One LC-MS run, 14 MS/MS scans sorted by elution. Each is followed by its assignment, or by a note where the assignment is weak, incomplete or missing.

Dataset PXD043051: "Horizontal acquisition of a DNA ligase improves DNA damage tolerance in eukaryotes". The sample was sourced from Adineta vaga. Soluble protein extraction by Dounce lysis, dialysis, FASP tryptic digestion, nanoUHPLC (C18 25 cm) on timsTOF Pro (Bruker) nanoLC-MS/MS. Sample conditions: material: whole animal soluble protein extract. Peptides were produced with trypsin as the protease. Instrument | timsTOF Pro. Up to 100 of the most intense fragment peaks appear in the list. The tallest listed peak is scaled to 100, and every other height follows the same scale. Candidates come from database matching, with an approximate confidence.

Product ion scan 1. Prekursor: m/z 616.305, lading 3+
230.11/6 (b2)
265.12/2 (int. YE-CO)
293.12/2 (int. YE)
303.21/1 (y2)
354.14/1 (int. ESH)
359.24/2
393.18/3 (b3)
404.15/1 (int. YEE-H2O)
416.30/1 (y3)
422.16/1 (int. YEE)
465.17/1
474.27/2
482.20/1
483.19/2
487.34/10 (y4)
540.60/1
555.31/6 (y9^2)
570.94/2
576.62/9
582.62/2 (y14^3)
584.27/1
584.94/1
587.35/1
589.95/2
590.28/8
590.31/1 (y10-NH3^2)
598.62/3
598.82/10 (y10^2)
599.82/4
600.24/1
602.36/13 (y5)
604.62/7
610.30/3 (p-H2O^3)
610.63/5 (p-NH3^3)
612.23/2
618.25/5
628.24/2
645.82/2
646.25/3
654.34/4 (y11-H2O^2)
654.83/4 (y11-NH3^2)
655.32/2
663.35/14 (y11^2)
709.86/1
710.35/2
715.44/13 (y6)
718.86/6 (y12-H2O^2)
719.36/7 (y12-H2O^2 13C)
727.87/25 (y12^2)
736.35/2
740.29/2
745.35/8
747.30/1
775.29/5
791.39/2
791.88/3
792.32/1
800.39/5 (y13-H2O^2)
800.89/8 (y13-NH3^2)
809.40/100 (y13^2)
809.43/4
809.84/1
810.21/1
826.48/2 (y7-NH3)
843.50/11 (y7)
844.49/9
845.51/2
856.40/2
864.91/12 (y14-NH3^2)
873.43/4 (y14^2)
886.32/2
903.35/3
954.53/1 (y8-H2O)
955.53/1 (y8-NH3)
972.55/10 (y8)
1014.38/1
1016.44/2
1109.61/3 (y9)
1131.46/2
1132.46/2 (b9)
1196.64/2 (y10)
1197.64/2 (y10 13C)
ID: TQYEESHEQIDALRK
Match probability: 0.75

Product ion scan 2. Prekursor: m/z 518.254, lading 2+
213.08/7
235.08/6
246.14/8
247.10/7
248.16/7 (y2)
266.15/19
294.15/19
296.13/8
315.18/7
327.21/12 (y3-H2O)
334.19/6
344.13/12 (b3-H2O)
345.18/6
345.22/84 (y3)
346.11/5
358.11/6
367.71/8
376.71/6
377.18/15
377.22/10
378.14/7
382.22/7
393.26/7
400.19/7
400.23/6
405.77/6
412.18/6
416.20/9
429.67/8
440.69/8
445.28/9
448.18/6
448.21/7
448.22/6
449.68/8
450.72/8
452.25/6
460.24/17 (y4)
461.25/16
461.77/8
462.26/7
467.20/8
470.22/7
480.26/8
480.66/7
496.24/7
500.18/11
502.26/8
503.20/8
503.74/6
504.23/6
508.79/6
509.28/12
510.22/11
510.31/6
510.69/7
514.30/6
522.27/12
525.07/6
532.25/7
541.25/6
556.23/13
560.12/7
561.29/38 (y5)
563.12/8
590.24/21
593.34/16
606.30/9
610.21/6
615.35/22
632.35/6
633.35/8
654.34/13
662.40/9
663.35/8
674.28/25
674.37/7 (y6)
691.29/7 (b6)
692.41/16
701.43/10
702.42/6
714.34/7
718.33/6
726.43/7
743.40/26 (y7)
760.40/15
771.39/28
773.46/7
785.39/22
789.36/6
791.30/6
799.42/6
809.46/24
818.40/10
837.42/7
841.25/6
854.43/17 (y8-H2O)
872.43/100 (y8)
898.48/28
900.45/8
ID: YES(-h2o)LTDPTK
Match probability: 0.85
Alternatives: YE(-h2o)SLTDPTK (0.05)
Too few site-determining ions to place the modification firmly.

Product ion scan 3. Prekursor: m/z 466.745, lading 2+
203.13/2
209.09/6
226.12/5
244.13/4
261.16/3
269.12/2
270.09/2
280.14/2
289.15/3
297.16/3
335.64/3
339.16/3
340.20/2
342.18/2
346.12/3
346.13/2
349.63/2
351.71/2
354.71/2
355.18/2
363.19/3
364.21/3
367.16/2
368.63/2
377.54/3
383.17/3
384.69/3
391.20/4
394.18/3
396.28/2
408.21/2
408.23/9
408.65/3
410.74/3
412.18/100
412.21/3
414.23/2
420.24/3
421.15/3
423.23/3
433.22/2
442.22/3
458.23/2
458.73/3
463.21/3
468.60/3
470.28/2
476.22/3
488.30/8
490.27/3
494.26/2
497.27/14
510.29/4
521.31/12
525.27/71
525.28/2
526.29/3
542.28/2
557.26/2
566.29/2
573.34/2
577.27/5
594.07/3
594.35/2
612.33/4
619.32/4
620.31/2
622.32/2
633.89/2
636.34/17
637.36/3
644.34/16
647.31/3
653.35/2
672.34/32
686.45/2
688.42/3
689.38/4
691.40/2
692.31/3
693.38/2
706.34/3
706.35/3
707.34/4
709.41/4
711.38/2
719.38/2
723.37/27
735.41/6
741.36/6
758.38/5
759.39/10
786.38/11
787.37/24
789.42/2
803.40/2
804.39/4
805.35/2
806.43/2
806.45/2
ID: no peptide assigned

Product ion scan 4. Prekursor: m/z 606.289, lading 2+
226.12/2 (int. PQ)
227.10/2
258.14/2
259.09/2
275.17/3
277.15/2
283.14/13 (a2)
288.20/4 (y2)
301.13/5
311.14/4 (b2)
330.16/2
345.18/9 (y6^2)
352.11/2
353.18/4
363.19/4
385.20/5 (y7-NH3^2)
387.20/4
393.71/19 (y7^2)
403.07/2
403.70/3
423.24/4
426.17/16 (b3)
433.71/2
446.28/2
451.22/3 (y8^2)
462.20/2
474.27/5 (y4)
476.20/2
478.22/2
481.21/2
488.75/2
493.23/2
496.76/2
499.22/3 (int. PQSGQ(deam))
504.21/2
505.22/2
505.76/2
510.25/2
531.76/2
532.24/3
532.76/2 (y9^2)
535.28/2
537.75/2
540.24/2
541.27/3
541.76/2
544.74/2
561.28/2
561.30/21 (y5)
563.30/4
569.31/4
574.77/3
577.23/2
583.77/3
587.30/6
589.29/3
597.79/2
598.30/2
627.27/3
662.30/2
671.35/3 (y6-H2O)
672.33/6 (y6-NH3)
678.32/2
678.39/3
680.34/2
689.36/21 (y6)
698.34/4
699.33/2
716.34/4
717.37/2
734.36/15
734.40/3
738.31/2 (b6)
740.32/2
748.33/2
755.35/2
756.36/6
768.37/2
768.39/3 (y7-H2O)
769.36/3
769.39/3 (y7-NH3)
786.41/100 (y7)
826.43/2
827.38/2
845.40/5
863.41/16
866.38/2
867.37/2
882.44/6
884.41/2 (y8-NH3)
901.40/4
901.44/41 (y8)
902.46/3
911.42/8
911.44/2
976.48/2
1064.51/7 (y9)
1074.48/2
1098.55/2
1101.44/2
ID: FYDPQSGQ(deam)IR
Match probability: 0.95

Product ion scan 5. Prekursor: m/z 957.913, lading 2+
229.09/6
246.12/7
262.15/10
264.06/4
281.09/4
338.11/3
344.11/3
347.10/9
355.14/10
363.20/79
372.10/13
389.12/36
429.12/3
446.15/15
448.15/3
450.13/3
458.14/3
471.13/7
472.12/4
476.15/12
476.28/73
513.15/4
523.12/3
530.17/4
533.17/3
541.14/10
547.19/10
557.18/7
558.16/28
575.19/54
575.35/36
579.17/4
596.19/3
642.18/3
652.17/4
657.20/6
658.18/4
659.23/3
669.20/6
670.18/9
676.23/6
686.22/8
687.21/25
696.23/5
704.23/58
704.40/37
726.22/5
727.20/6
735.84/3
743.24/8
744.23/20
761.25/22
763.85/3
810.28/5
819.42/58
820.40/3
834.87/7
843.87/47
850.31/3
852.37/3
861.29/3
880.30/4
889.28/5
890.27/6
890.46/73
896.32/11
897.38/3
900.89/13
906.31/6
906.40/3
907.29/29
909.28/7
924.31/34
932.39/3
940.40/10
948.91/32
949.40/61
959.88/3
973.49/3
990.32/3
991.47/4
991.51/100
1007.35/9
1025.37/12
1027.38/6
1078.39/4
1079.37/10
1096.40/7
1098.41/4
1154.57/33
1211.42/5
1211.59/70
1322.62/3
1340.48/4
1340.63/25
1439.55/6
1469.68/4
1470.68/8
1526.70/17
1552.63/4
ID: unknown

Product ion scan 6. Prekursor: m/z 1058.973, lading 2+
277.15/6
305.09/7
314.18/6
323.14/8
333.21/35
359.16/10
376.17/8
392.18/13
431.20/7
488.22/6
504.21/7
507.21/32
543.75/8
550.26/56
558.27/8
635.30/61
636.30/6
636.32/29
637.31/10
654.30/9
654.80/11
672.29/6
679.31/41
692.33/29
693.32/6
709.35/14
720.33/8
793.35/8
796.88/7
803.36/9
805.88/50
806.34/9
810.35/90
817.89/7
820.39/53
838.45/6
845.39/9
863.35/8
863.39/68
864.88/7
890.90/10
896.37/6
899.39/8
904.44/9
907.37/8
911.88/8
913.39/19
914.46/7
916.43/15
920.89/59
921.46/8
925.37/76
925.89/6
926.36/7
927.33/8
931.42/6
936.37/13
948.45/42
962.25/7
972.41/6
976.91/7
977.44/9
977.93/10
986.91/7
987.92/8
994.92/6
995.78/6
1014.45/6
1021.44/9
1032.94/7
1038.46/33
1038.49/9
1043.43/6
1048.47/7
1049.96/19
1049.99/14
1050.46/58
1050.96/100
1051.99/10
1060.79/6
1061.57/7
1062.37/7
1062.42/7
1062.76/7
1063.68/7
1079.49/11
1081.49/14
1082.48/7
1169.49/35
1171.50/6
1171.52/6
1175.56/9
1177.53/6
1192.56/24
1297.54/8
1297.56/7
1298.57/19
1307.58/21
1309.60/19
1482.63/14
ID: unknown

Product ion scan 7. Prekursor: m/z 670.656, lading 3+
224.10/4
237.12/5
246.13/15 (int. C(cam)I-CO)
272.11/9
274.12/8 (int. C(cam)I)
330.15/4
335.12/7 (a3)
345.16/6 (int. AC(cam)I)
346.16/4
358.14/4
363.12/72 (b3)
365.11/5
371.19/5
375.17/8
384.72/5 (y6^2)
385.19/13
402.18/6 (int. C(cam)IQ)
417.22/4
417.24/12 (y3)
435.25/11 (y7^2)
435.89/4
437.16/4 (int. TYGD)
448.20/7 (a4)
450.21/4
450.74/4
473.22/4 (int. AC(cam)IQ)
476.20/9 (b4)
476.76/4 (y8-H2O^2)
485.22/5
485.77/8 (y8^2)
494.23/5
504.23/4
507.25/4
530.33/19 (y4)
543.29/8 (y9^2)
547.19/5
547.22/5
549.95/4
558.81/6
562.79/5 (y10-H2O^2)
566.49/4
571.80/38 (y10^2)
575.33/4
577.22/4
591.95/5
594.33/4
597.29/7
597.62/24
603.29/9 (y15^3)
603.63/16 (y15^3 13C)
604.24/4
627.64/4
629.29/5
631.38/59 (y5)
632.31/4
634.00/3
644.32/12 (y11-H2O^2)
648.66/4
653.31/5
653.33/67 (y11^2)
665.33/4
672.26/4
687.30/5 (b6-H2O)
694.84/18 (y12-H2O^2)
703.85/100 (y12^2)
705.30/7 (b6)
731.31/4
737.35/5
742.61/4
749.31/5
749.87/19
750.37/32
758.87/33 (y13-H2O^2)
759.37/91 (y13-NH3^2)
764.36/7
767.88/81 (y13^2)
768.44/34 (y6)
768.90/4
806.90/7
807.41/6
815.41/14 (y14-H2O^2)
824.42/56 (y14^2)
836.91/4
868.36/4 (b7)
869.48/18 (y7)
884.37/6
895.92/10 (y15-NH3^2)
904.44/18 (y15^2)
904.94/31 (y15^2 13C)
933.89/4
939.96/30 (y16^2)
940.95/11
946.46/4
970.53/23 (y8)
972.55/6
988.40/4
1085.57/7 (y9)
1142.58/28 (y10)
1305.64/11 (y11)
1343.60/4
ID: MAC(cam)IQTYGDTTHTLVE(me)R
Match probability: 0.80
Alternatives: MAC(cam)IQTYGDTTHTLVER(me) (0.05)
Too few site-determining ions to place the modification firmly.

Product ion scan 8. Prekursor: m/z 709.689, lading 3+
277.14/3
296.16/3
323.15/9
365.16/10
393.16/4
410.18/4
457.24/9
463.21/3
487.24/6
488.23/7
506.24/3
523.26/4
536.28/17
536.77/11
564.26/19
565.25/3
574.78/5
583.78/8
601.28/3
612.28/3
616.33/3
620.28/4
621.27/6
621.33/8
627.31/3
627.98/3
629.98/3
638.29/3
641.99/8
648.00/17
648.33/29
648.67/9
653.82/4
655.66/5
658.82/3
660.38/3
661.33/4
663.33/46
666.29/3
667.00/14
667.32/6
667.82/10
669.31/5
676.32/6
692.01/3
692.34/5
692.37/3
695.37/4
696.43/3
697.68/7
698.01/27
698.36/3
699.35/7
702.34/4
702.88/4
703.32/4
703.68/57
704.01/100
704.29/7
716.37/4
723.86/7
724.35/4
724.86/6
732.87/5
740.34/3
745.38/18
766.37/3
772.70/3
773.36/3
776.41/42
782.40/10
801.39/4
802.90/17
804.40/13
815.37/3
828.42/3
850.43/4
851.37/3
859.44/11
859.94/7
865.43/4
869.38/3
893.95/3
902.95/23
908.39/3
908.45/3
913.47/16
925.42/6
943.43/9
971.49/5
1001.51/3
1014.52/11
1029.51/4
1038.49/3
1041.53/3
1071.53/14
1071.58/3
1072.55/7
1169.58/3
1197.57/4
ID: unidentified

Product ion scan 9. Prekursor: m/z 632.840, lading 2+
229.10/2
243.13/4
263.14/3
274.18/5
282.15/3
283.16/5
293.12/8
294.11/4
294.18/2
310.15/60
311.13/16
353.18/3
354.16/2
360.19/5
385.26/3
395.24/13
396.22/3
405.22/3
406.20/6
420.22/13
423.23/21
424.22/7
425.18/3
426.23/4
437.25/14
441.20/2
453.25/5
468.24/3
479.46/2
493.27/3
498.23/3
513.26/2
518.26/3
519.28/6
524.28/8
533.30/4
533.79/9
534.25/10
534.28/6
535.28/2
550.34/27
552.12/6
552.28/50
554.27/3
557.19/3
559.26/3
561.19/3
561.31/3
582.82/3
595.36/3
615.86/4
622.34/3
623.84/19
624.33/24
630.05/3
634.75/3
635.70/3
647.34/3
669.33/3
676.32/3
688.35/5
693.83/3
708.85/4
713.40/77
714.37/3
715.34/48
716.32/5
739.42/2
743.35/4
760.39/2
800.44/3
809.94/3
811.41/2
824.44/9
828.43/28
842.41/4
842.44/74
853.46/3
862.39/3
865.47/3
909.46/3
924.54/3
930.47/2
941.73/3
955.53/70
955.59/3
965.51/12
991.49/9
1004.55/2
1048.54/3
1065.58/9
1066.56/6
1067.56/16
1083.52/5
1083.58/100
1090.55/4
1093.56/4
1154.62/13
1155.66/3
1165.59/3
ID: unassigned

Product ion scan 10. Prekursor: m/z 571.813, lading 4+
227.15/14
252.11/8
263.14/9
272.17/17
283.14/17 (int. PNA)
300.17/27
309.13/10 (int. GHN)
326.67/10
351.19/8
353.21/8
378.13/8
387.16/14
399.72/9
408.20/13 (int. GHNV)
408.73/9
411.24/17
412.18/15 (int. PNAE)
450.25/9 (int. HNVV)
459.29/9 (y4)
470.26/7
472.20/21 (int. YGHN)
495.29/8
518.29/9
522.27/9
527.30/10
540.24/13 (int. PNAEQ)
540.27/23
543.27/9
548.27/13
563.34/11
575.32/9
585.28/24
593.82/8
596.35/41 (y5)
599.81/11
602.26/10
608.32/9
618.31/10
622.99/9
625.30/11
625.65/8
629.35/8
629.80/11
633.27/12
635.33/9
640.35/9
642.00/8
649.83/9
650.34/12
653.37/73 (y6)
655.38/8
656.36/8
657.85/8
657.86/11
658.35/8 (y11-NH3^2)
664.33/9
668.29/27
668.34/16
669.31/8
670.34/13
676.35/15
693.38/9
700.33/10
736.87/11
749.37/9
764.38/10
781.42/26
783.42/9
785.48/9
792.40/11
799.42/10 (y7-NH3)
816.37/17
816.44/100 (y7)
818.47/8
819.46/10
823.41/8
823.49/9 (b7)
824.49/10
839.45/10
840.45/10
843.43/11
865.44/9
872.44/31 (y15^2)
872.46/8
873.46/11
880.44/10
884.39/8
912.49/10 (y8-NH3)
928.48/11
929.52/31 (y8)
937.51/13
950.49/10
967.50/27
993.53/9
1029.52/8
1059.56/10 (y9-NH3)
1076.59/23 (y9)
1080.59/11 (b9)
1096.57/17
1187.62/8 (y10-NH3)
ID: VWLK(me)PNAEQQFLYGHNVVK
Match probability: 0.30

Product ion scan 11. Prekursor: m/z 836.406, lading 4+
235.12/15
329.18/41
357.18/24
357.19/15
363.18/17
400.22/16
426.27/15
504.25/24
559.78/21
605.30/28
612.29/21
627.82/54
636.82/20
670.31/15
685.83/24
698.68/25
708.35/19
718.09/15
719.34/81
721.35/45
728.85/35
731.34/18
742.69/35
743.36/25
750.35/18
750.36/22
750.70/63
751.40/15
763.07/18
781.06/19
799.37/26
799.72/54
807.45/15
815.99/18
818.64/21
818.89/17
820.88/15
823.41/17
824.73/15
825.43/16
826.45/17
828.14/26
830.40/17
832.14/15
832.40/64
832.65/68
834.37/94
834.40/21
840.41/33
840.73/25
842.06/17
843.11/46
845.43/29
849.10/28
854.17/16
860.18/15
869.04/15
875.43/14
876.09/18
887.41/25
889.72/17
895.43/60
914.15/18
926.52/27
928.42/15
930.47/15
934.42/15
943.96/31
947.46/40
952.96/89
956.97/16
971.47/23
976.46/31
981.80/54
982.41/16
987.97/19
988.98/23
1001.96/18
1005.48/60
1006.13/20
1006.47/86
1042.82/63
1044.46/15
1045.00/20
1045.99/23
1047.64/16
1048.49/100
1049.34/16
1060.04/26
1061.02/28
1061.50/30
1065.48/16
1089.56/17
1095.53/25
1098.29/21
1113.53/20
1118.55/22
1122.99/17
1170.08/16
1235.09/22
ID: unknown

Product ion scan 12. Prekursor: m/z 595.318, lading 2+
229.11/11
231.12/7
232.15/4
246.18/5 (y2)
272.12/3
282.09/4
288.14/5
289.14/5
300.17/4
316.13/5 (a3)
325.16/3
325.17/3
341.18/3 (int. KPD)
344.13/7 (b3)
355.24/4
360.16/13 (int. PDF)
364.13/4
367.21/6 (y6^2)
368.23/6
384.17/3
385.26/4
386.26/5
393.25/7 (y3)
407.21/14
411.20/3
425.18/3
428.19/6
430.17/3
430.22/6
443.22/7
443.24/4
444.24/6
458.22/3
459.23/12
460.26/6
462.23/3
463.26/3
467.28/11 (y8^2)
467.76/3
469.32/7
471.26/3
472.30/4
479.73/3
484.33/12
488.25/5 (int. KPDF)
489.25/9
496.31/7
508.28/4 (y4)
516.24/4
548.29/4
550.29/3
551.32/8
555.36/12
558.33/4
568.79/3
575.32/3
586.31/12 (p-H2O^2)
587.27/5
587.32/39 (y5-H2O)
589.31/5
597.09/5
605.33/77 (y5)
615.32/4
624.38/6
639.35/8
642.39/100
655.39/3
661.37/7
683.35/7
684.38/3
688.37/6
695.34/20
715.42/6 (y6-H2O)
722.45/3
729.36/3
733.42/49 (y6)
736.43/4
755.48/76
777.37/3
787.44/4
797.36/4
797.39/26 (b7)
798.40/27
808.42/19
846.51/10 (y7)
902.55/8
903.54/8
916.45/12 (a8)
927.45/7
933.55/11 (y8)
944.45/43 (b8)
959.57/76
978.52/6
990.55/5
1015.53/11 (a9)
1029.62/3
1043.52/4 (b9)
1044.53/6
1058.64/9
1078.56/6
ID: C(pyrocam)ISLKPDFVK
Match probability: 0.75

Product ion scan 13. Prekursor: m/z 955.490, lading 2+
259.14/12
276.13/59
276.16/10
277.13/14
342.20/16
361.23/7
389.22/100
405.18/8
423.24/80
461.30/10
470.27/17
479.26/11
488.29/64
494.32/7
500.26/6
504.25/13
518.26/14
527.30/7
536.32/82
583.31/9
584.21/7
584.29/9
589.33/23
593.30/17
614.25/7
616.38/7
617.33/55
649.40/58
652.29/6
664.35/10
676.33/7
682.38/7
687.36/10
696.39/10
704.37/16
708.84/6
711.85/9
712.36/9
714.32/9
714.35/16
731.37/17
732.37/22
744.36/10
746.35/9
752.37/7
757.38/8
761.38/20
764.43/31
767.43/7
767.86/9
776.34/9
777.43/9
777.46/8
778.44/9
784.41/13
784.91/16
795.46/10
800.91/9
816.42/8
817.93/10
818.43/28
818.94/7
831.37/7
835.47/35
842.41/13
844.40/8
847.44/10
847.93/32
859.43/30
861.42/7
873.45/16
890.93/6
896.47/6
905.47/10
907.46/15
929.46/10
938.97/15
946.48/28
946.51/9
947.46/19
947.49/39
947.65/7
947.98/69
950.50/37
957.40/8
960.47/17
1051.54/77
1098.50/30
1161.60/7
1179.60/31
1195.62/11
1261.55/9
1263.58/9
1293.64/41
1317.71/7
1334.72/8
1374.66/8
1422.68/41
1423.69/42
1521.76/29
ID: no reliable match

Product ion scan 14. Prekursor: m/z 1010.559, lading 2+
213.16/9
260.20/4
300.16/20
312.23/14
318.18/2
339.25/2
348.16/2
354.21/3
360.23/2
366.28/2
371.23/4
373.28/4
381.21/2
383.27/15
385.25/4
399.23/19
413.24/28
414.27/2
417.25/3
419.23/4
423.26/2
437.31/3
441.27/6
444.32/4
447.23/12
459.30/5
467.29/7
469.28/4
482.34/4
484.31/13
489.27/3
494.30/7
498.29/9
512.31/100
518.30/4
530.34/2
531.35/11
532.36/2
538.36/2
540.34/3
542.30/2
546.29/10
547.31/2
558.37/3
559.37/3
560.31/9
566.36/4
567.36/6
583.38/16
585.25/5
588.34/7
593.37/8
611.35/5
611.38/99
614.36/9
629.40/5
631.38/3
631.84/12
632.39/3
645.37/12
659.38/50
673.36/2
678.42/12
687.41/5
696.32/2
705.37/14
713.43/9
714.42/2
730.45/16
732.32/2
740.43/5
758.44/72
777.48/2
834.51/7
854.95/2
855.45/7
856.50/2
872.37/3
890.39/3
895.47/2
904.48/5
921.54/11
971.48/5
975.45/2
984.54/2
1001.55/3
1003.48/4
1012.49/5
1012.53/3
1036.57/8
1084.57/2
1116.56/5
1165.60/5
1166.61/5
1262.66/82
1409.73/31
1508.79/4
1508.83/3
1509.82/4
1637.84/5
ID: unidentified